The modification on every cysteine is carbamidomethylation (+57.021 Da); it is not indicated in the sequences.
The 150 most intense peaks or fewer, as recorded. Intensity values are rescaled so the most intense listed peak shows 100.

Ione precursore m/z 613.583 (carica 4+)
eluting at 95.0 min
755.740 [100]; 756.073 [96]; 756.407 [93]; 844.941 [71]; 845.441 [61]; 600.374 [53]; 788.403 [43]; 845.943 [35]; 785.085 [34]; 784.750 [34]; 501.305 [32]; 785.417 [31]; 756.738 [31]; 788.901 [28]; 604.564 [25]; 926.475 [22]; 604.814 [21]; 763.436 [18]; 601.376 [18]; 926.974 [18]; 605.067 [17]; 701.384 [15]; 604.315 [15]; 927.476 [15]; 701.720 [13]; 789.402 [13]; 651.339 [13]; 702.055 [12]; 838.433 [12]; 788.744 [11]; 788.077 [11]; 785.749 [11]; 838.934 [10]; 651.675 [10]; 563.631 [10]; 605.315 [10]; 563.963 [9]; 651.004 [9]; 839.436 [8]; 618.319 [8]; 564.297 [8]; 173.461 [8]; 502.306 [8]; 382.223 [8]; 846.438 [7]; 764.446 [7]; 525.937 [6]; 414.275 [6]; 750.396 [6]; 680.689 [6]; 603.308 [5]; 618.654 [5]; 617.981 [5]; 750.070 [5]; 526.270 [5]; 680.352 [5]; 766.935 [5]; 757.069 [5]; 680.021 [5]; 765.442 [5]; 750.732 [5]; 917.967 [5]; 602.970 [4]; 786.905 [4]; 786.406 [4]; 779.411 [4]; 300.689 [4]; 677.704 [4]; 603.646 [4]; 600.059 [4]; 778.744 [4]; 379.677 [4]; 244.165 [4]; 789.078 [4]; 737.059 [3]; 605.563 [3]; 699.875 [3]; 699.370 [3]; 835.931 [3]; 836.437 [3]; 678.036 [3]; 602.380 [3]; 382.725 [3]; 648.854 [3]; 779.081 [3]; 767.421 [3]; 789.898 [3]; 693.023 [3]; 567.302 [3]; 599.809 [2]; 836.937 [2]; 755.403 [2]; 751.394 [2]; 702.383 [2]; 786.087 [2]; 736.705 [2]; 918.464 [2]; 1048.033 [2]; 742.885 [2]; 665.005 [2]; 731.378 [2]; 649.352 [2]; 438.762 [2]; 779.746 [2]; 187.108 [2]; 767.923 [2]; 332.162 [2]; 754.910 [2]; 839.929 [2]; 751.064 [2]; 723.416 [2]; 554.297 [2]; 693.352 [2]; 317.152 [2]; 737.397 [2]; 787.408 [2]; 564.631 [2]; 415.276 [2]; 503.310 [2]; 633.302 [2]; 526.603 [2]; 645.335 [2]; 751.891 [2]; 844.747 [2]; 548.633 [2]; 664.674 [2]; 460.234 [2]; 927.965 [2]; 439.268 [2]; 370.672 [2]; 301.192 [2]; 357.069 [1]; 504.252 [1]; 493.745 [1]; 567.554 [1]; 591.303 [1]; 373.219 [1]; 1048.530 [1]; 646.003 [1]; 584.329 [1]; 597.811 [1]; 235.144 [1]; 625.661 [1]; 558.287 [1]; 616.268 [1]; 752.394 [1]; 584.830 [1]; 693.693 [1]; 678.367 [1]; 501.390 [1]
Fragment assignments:
| m/z | ion |
|---|---|
| 244.165 | y2 +PK |
| 414.275 | y4 +GL |
| 501.305 | y5 +S |
| 600.374 | y6 +V |
| 300.689 | y6²⁺ |
| 763.436 | y7 +Y |
| 382.223 | y7²⁺ |
| 438.762 | y8²⁺ +L |
| 723.416 | y13²⁺ |
| 766.935 | y14²⁺ +S |
| 625.661 | y18³⁺ |
| 677.704 | y19³⁺ +R |
| 701.384 | y20³⁺ +A |
| 755.740 | y21³⁺ +Y |
| 784.750 | y22³⁺ +S |
| 187.108 | b2 +VS |
| 460.234 | b9²⁺ |
| 731.378 | b14²⁺ |
| 788.403 | b15²⁺ +N |
| 525.937 | b15³⁺ |
| 844.941 | b16²⁺ +L |
| 563.631 | b16³⁺ |
| 926.475 | b17²⁺ +Y |
| 617.981 | b17³⁺ |
| 651.004 | b18³⁺ +V |
| 680.021 | b19³⁺ +S |
| 1048.033 | b20²⁺ +G |
| 373.219 | y7-H2O²⁺ |
| 332.162 | b3-H2O |
| 835.931 | b16-H2O²⁺ |
| 917.967 | b17-NH3²⁺ |
| 301.192 | y6²⁺+i |
| 382.725 | y7²⁺+i |
| 415.276 | y4+i |
| 439.268 | y8²⁺+i |
| 502.306 | y5+i |
| 503.310 | y5+2i |
| 526.270 | b15³⁺+i |
| 526.603 | b15³⁺+2i |
| 563.963 | b16³⁺+i |
| 564.297 | b16³⁺+2i |
| 564.631 | b16³⁺+3i |
| 601.376 | y6+i |
| 602.380 | y6+2i |
| 618.319 | b17³⁺+i |
| 618.654 | b17³⁺+2i |
| 651.339 | b18³⁺+i |
| 651.675 | b18³⁺+2i |
| 678.036 | y19³⁺+i |
| 678.367 | y19³⁺+2i |
| 680.352 | b19³⁺+i |
| 680.689 | b19³⁺+2i |
| 701.720 | y20³⁺+i |
| 702.055 | y20³⁺+2i |
| 702.383 | y20³⁺+3i |
| 756.073 | y21³⁺+i |
| 756.407 | y21³⁺+2i |
| 756.738 | y21³⁺+3i |
| 764.446 | y7+i |
| 785.085 | y22³⁺+i |
| 785.417 | y22³⁺+2i |
| 785.749 | y22³⁺+3i |
| 788.901 | b15²⁺+i |
| 789.402 | b15²⁺+2i |
| 789.898 | b15²⁺+3i |
| 836.437 | b16-H2O²⁺+i |
| 836.937 | b16-H2O²⁺+2i |
| 845.441 | b16²⁺+i |
| 845.943 | b16²⁺+2i |
| 846.438 | b16²⁺+3i |
| 918.464 | b17-NH3²⁺+i |
| 926.974 | b17²⁺+i |
| 927.476 | b17²⁺+2i |
| 1048.530 | b20²⁺+i |
Call: VSYARPSSASIRDANLYVSGLPK, probability 99%
Mods: none; Bonds covered: 15 of 22; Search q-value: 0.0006; Precursor neutral mass: 2450.303 Da; Order not fixed by the main ion series: P6-A9, I11-A14, P22-K23

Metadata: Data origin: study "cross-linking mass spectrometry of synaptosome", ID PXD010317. Material from Mus musculus was analysed. Conditions of this sample: run type: fraction series; strain: C57BL/6; material: cerebellum; extract: synaptosome fraction; treatment: DSSO cross-linking; fraction: SCX fraction 18. Peptides were produced with trypsin as the protease. The peptide ions were fragmented by CID; the mass spectrometer was LTQ Orbitrap Elite.